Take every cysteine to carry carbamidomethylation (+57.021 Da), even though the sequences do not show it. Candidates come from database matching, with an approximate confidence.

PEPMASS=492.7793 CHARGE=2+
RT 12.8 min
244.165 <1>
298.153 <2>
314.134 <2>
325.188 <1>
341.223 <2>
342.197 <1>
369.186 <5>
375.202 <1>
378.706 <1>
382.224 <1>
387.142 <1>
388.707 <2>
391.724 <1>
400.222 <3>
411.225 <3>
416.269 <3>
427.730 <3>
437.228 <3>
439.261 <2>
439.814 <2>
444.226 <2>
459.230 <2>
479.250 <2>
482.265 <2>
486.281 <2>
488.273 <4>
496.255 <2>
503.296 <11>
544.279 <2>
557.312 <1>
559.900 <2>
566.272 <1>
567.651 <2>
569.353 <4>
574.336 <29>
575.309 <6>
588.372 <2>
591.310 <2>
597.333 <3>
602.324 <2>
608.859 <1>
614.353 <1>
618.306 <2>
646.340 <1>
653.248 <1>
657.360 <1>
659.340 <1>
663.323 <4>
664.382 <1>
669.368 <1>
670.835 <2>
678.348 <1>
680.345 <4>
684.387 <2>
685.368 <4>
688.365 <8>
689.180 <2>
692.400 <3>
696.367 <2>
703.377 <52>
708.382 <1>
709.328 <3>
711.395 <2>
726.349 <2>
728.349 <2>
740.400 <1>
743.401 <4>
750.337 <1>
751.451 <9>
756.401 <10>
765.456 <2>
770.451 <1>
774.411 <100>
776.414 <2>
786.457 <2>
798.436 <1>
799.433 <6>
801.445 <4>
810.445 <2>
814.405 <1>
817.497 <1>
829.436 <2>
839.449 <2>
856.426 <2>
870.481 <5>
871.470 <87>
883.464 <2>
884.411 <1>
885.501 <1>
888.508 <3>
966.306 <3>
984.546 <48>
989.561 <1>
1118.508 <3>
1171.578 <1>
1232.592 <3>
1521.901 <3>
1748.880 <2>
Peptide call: LPAEASGAIR
Conf.: 99%
Calculated mass: 983.5400 Da
Mass error: +4.1 ppm
Bonds covered: 7 of 9
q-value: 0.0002
Residues whose order the peaks leave open: G7-I9
Assignments: 378.706 is y8-H2O²⁺, 411.225 is b4, 416.269 is y4, 427.730 is y9-NH3²⁺, 482.265 is b5, 503.296 is y5, 557.312 is y6-NH3, 574.336 is y6, 685.368 is y7-H2O, 703.377 is y7, 756.401 is y8-H2O, 774.411 is y8, 810.445 is b9, 871.470 is y9

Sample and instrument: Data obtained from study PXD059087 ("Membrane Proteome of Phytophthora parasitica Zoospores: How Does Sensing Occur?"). Sample source (organism): Phytophthora nicotianae. Conditions of this sample: material: zoospore flagella membrane fraction; time: zoospore stage; medium: V8 liquid medium, then 2% water agar for 7 days, zoospores released in water; extract: membrane-enriched (Mem-PER), SDS-PAGE gel band in-gel tryptic digest. The proteins were cleaved with trypsin. Analysis was carried out on timsTOF Pro.